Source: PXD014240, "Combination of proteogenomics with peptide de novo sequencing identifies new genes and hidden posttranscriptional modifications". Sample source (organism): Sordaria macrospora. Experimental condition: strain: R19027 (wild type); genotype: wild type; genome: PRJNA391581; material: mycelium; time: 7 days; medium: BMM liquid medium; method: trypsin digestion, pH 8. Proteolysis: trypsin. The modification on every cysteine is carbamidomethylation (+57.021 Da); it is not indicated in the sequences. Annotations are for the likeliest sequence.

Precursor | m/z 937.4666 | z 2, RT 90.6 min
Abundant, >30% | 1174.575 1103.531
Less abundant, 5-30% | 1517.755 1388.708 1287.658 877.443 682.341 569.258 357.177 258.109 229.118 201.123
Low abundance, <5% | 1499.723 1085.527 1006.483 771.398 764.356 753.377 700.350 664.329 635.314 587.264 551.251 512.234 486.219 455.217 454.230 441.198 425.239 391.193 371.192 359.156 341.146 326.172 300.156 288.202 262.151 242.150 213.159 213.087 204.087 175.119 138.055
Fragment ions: {"y1": 175.12, "a2": 201.12, "b2": 229.12, "int LQ": 242.15, "int QE": 258.11, "y2": 262.15, "int QET-H2O": 341.15, "b3": 357.18, "int QET": 359.16, "int LQE": 371.19, "y3": 391.19, "b4": 486.22, "b5-H2O": 569.26, "b5": 587.26, "y5": 635.31, "b6-H2O": 682.34, "b6": 700.35, "b7-H2O": 753.38, "y6": 764.36, "y7": 877.44, "y8": 1006.48, "y9-H2O": 1085.53, "y9": 1103.53, "y10": 1174.58, "y11": 1287.66, "y12": 1388.71, "y13": 1517.76}
Rank 1: DLQETLAPELEMIESR - firm, 99%
Chemical formula: C79H132N20O30S
Monoisotopic mass: 1872.9139 Da
Precursor error: +2.5 ppm
Bond coverage: 13 of 15
Protein: RVS167 protein (SMACR_07517, A0A8S8ZZY2)
Location: 112-127